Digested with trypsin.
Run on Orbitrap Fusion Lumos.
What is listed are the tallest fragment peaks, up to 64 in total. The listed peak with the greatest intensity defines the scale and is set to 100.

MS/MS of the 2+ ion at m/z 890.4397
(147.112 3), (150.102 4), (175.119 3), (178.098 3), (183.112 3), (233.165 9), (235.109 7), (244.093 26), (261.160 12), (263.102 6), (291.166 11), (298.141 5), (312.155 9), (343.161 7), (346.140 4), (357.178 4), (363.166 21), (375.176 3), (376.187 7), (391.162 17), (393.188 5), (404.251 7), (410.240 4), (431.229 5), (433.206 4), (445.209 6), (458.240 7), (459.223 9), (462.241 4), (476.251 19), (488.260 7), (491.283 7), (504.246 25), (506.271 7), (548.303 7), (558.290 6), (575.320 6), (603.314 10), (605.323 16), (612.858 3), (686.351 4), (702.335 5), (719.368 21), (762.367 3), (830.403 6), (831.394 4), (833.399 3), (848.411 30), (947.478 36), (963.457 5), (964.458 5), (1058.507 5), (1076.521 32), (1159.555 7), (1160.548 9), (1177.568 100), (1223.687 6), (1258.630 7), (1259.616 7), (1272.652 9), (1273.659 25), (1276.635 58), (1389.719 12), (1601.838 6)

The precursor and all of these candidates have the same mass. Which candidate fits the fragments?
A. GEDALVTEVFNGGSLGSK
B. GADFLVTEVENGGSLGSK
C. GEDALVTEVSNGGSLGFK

Option B, GADFLVTEVENGGSLGSK. Matching b and y ions: 7 for A, 18 for B and 1 for C.

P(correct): 99%
What each peak is:
147.112,y1
233.165,internal-FL-CO
235.109,internal-DF-CO
244.093,b3
261.160,internal-FL
263.102,internal-DF
291.166,y3
343.161,internal-VEN
363.166,a4
376.187,internal-DFL
391.162,b4
404.251,y4
476.251,a5
491.283,y5
504.246,b5
548.303,y6
575.320,a6
603.314,b6
605.323,y7
686.351,b7-H2O
702.335,y8-NH3
719.368,y8
830.403,y9-H2O
833.399,b8
848.411,y9
947.478,y10
1058.507,y11-H2O
1076.521,y11
1159.555,y12-H2O
1160.548,y12-NH3
1177.568,y12
1258.630,y13-H2O
1259.616,y13-NH3
1276.635,y13
1389.719,y14